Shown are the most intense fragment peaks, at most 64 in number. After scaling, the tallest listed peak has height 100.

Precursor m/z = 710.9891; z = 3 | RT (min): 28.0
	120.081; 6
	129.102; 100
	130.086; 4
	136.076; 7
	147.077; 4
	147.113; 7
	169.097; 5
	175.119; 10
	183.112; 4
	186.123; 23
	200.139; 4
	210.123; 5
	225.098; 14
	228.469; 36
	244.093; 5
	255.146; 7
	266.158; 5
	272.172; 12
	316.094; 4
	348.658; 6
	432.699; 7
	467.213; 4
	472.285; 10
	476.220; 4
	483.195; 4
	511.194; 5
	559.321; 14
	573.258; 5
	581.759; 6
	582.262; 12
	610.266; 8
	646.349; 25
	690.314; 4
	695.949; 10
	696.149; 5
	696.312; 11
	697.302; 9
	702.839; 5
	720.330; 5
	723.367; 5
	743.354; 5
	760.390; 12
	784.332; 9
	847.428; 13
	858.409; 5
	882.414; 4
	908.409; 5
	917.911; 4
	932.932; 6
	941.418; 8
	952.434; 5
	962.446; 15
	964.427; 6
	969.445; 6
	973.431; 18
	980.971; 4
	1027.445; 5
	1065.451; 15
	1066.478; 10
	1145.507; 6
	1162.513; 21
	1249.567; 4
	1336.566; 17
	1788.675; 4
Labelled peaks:
  169.097 b_2-NH3
  175.119 y_1
  186.123 b_2
  255.146 y_2-NH3
  272.172 y_2
  316.094 internal PCD
  348.658 b_6^2
  432.699 b_8-H2O^2
  472.285 y_4
  476.220 b_9-H2O^2
  511.194 internal PM[Oxidation]EH
  559.321 y_5
  573.258 y_11-NH3^2
  581.759 y_11^2
  610.266 internal PM[Oxidation]EHV
  646.349 y_6
  696.312 b_6
  743.354 y_7-NH3
  760.390 y_7
  847.428 y_8
  882.414 b_8
  941.418 y_18-CH4SO^2
  952.434 b_9-NH3
  962.446 y_9
  964.427 y_18-H2O^2
  969.445 b_9
  973.431 y_18^2
  1065.451 y_10
  1066.478 b_10
  1145.507 y_11-NH3
  1162.513 y_11
  1249.567 y_12
  1336.566 y_13
Rank 1: GKPM[Oxidation]EHVSSPCDSNSSSLPR, confident
Modified residues: oxidation on M4 | Chemical formula: C85H139N27O33S2 | Error: -0.7 ppm | Matched intensity: 52% | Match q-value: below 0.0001 | Protein's organism: Homo sapiens | Precursor neutral mass: 2129.945 Da

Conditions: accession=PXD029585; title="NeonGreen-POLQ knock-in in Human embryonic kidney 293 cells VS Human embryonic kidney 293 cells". Derived from Homo sapiens. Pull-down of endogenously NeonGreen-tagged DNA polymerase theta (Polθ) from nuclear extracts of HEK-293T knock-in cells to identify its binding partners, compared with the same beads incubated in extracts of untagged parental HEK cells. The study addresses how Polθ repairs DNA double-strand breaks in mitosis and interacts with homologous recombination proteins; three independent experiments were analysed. The sample: strain: HEK-293T; material: nuclear extract; extract: mNeonGreen-Trap immunoprecipitation. Protease used: trypsin. Fragment spectra were generated by HCD and measured on Orbitrap Exploris 480.